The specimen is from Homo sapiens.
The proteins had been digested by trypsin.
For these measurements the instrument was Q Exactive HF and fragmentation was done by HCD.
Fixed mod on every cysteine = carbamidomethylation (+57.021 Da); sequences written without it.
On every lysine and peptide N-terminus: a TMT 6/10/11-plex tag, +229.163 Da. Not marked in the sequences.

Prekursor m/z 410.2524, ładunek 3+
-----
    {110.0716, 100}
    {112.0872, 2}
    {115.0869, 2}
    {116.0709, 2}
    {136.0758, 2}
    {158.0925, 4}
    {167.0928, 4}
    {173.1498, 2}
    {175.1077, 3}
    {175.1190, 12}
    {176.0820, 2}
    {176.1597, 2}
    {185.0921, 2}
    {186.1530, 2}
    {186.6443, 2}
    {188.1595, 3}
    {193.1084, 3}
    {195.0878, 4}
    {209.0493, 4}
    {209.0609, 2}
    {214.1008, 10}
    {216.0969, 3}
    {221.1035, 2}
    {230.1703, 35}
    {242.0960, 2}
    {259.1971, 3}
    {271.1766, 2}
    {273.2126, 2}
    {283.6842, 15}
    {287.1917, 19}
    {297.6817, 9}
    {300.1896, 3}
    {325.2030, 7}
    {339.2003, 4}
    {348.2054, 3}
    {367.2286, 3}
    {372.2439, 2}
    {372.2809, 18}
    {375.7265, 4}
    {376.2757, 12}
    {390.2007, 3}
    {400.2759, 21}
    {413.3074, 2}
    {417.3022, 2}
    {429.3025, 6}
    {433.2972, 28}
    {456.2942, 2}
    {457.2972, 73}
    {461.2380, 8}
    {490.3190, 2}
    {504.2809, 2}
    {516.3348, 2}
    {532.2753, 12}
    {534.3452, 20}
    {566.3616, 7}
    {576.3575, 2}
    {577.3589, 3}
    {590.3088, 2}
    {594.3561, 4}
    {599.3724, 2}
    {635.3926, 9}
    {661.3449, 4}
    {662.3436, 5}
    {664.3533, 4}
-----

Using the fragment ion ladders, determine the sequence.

The neutral mass of the precursor (m/z 410.2524, 3+) is 1227.735 Da.

y series from the C-terminal end, starting value H2O + H+ (19.018):
y1 376.2757: +357.2579 = K(+229.16)
y2 433.2972: +57.0215 = G
y3 534.3452: +101.0480 = T
y4 635.3926: +101.0474 = T
MH+ exceeds the last y ion by 593.35, corresponding to a gap, not read here

Starting from a proton (1.007), the b series reads from the N-terminus:
b1 287.1917: +286.1844 = G with the terminal +229.16
b2 400.2759: +113.0842 = L/I
b3 457.2972: +57.0213 = G
b4 594.3561: +137.0589 = H

The peptide GIGHTTGK is the match, with a theoretical mass of 1227.734 Da. These steps cannot tell L from I.

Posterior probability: 0.99
Annotated peaks:
immonium H	110.0716
int(GH-CO)	167.0928
int(GH)	195.0878
tag ion	230.1703
a1	259.1971
b1	287.1917
b4²⁺	297.6817
b5-H2O²⁺	339.2003
b5²⁺	348.2054
a2	372.2809
y1	376.2757
b2	400.2759
a3	429.3025
y2	433.2972
b3	457.2972
y3-H2O	516.3348
y3	534.3452
a4	566.3616
b4	594.3561
y4	635.3926